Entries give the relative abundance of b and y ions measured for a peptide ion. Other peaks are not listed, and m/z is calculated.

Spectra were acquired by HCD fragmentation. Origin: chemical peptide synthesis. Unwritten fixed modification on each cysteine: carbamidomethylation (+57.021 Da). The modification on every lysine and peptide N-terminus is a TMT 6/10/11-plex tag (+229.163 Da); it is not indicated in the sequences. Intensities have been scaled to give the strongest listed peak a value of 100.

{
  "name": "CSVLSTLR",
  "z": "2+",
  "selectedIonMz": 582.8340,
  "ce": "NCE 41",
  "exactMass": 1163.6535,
  "mzs": [175.119,288.203,390.201,476.283,477.233,576.301,589.367,689.385,775.467,776.417,877.465],
  "intensities": [100,7,13,6,24,52,8,25,8,20,5],
  "ann": ["y1","y2","b1","y4","b2","b3","y5","b4","y7","b5","b6"]
}

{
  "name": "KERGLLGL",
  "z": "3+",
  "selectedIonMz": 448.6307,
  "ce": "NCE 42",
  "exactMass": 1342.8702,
  "mzs": [132.102,189.123,294.218,302.207,358.739,379.232,415.292,436.790,465.300,521.842,578.384,606.895,628.414,757.457],
  "intensities": [100,77,15,8,35,5,5,25,22,25,10,5,5,8],
  "ann": ["y1","y2","b1++","y3","b2++","y7++","y4","b3++","b4++","b5++","b6++","b7++","y6","y7"]
}

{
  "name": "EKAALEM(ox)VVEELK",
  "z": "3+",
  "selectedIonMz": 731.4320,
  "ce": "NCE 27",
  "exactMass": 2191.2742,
  "mzs": [358.739,359.213,376.276,394.258,423.760,429.776,486.318,489.360,546.812,550.839,611.334,618.402,624.357,673.891,723.426,747.445,787.947,846.513,852.468,909.010,945.582,1092.617,1100.672],
  "intensities": [3,3,40,2,2,8,15,29,3,28,2,30,46,98,100,56,42,34,33,16,8,3,3],
  "ann": ["b2++","b1","y1","b3++","y5++","b4++","b5++","y2","y7++","b6++","y8++","y3","b7++","b8++","b9++","y4","b10++","y5","b11++","b12++","y6","y7","b6"]
}

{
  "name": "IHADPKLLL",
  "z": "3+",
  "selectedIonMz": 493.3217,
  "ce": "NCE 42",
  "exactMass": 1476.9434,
  "mzs": [132.102,240.660,245.186,276.179,333.692,343.254,382.219,480.313,551.350,560.848,617.390,666.377,715.528,812.581],
  "intensities": [1,51,2,9,100,37,5,34,5,9,1,29,2,4],
  "ann": ["y1","b2++","y2","b3++","b4++","b1","b5++","b2","b3","b6++","b7++","b4","y4","y5"]
}

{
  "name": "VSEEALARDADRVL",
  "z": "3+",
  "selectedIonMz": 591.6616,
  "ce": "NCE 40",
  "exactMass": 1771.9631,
  "mzs": [132.102,231.170,329.239,387.271,416.271,458.254,502.298,514.796,543.311,545.313,550.315,573.336,600.825,614.836,674.356,688.362,693.857,722.873,745.393,858.477,929.514],
  "intensities": [14,14,24,67,17,5,9,4,11,53,30,45,24,12,100,33,69,13,80,16,6],
  "ann": ["y1","y2","b1","y3","b2","y8++","y4","y9++","b8++","b3","y10++","y5","b9++","y11++","b4","y6","b11++","y13++","b5","b6","b7"]
}

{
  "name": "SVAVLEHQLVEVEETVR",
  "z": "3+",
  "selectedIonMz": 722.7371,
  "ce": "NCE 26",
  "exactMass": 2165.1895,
  "mzs": [175.119,274.187,375.235,483.285,487.308,504.278,547.314,586.376,601.325,603.856,633.320,653.390,669.854,699.460,717.911,732.389,734.376,767.446,790.918,828.503,831.967,861.431,875.970,896.488,947.012,960.500,965.562,1073.584,1201.642,1338.701],
  "intensities": [6,1,5,40,1,7,100,9,3,78,12,44,27,9,25,15,4,13,2,32,8,33,1,5,3,46,8,40,18,3],
  "ann": ["y1","y2","y3","b7++","b3","y4","b8++","b4","y10++","b9++","y5","b10++","y11++","b5","b11++","y6","y12++","b12++","y13++","b6","b13++","y7","y15++","b14++","b15++","y8","b7","y9","y10","y11"]
}